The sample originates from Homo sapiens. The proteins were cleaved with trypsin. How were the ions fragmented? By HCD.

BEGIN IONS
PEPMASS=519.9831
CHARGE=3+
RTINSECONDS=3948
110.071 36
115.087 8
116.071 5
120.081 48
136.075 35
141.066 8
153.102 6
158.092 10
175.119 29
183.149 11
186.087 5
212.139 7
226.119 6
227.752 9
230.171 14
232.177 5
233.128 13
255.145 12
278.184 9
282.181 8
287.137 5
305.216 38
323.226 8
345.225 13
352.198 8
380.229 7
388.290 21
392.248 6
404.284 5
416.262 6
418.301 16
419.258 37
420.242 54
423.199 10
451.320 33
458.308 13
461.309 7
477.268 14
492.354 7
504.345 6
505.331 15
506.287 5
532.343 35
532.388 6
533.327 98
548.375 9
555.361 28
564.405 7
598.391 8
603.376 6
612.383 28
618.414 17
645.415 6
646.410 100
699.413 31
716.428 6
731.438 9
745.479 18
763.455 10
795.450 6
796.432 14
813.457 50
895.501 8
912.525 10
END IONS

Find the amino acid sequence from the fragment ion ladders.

The precursor has m/z 519.9831 and charge 3+, which gives a neutral mass of 1556.927 Da.

From a start of water plus a proton (19.018), the y ions read from the C-terminal end:
y1 175.119: +156.101 = R
y3 345.225: +170.106 = a gap (could be A + V, or G + L/I, in either order)
y4 458.308: +113.083 = L/I
y5 555.361: +97.053 = P
y6 612.383: +57.022 = G
y7 699.413: +87.030 = S
y8 813.457: +114.044 = N
y9 912.525: +99.068 = V
The gap from the last y ion to the whole peptide (MH+) is 645.41, which corresponds to an open gap

Here is the b series, read from the N-terminus and starting from a proton (1.007):
b1 420.242: +419.235 = D with the terminal +304.21
b2 533.327: +113.085 = L/I
b3 646.410: +113.083 = L/I
b4 745.479: +99.069 = V

These steps get as far as [TMTpro]-DLLVNSGPL(170.106 Da)R, leaving the gaps open. I and L are not distinguished.

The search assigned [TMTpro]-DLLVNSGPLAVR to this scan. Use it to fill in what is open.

AV accounts for the 170.106 gap (calc. 170.106).
The whole peptide comes to 1556.921 Da, against 1556.927 measured.

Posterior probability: 0.99
Explained peaks: y(1)-NH3 (158.09) | y(1) (175.12) | y(5)++ (278.18) | internal PLA (282.18) | cleaved tag (305.22) | y(3) (345.23) | a(1) (392.25) | b(1) (420.24) | y(4) (458.31) | a(2) (505.33) | b(2) (533.33) | y(5) (555.36) | y(6) (612.38) | a(3) (618.41) | b(3) (646.41) | y(7) (699.41) | b(4) (745.48) | y(8)-H2O (795.45) | y(8)-NH3 (796.43) | y(8) (813.46) | y(9)-NH3 (895.50) | y(9) (912.53)